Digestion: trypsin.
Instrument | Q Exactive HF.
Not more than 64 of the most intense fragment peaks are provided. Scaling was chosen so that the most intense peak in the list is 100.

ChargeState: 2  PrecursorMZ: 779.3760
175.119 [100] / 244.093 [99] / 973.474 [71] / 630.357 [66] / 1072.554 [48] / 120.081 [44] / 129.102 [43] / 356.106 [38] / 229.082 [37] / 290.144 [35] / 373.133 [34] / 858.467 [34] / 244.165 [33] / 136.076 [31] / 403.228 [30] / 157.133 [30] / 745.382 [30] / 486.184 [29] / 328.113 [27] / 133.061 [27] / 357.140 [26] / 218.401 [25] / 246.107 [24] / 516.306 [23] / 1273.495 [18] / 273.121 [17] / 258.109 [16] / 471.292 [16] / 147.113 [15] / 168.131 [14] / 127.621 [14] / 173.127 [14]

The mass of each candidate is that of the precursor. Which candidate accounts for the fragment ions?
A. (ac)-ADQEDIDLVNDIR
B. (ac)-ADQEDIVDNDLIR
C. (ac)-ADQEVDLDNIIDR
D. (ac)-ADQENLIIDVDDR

Choose C, (ac)-ADQEVDLDNIIDR.

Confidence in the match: 0.99
Explained peaks:
175.119	y1
290.144	y2
403.228	y3
516.306	y4
630.357	y5
745.382	y6
858.467	y7
1072.554	y9
229.082	b2
357.140	b3
486.184	b4
273.121	y2-17
244.093	internal-DQ
258.109	internal-QE
373.133	internal-DQE